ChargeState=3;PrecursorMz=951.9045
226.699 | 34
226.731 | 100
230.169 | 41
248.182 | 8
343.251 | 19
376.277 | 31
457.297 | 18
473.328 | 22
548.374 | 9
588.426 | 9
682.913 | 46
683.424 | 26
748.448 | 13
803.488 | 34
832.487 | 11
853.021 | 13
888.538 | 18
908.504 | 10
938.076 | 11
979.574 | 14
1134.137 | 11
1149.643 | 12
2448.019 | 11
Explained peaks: y1 +K[+229.1629] 376.277, y3 +IV 588.426, y5 +ED 832.487, y6 +F 979.574, y8 +AV 1149.643, b1 +[+229.1629]-L 343.251, b2 +N 457.297, b6^2 548.374, b9^2 +PGD 682.913, b11^2 +IQ 803.488, b12^2 +V 853.021, b13^2 +A 888.538, b14^2 +V 938.076, intact tag 230.169, b9^2+i 683.424
Candidate: [+229.1629]-LNPALK[+229.1629]PGDIQVAVFEDIVK[+229.1629] (very strong)
Molecular formula: C124[13C]12H224N27[15N]3O35
Theoretical neutral mass: 2852.6984 Da
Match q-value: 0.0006
Order not fixed by the main ion series: P3-K6, P7-D9, I10-Q11, E16-D17, I18-V19

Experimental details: Origin (species): Arabidopsis thaliana. Sample details: material: whole seedlings. Protease for the digest: trypsin. Acquisition details: instrument Q Exactive, fragmentation HCD.